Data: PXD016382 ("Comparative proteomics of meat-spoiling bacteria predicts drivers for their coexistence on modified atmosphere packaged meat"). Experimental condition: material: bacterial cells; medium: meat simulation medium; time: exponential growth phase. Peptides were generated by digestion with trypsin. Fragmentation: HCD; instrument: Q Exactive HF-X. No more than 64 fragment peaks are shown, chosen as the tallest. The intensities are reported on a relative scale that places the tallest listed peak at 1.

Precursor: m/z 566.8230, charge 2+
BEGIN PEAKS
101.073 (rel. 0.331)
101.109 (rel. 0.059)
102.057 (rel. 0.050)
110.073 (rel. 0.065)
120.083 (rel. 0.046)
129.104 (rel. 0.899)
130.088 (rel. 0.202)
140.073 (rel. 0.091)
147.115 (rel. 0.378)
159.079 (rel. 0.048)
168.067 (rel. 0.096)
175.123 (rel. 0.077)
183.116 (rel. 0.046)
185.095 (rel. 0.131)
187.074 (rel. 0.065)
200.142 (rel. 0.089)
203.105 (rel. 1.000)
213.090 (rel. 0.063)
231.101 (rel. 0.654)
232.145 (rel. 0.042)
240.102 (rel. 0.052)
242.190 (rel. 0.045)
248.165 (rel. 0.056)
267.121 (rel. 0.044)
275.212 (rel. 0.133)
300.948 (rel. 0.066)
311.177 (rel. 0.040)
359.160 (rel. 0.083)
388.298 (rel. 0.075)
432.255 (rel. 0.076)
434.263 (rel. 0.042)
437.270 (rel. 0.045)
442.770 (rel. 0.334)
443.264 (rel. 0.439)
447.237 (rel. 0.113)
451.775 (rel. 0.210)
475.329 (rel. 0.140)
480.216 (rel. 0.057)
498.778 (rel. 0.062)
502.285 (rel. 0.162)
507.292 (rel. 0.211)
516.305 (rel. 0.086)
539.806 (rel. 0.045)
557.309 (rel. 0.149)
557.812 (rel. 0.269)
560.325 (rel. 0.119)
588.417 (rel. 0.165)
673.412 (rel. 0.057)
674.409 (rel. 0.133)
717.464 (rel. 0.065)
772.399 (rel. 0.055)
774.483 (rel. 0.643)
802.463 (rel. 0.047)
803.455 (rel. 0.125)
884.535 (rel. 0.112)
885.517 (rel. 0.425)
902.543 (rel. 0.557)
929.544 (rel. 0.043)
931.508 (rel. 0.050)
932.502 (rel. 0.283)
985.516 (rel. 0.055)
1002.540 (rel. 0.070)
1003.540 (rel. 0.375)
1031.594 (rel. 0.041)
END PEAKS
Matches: {"TEQGELSLKK": "99%"}
Modified residues: none; Error: +15.8 ppm; Intensity explained: 71%; Backbone bonds with an ion: 9 of 9; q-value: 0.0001; Taxon: Brochothrix thermosphacta; Neutral mass: 1131.631 Da
Peak assignments:
147.115 y1
275.212 y2
388.298 y3
475.329 y4
588.417 y5
717.464 y6
774.483 y7
902.543 y8
451.775 y8++
1031.594 y9
231.101 b2
359.160 b3
129.104 y1-H2O
130.088 y1-NH3
884.535 y8-H2O
885.517 y8-NH3
442.770 y8-H2O++
443.264 y8-NH3++
507.292 y9-H2O++
213.090 b2-H2O
203.105 a2
557.812 precursor-H2O++
159.079 int. GE-CO
187.074 int. GE
242.190 int. LK
101.073 immonium Q
101.109 immonium K
102.057 immonium E
Further peaks fit a co-eluting peptide: KAEELITNGR/2 at m/z 565.82, with y1 175.123, b2 200.142, y2 232.145, y4 447.237, y5 560.325, y6 673.412, y9 1002.540